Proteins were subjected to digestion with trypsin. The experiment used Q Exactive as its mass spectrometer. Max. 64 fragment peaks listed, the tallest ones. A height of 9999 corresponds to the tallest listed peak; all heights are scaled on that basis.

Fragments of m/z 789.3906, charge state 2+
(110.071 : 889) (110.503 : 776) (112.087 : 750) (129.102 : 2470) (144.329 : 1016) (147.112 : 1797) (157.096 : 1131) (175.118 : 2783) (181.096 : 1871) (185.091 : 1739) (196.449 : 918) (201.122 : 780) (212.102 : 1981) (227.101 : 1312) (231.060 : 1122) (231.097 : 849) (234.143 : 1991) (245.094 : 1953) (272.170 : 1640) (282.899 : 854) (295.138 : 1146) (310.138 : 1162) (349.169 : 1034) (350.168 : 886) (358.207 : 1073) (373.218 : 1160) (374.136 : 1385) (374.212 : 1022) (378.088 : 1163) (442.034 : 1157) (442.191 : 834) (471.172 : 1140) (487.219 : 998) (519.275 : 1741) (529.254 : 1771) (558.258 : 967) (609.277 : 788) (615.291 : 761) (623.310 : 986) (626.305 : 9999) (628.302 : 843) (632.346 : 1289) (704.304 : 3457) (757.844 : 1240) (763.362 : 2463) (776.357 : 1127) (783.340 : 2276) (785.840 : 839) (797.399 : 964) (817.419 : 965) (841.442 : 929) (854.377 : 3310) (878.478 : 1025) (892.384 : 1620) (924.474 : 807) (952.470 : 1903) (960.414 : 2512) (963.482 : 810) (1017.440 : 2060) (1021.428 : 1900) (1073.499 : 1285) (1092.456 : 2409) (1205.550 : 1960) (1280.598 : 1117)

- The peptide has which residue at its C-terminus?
  Residue: arginine (R).

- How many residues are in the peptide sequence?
  14 amino acid residues.

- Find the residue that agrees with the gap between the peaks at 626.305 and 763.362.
  The peaks are 137.057 apart, matching histidine (H) with residue mass 137.059.

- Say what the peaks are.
  * 175.118 = y1
* 529.254 = y4
* 626.305 = y5
* 763.362 = y6
* 963.482 = y8
* 1280.598 = y11
* 185.091 = b2
* 615.291 = b6
* 952.470 = b9
* 609.277 = y5-NH3
* 797.399 = b8-H2O
* 157.096 = a2
* 924.474 = a9
* 110.071 = imm H
* 112.087 = imm R-NH3

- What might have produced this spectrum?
  SPLSTESLHPPPC[Carbamidomethyl]R (prob. 99%)

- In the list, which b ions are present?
  b2, b6 and b9.

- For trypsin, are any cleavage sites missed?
  No site was missed.

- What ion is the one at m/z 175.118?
  That's y1 at m/z 175.118, in other words the last residue (R), charge 1+.

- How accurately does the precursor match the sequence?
  The theoretical value, m/z 789.3907, yields a relative error of -0.1 ppm.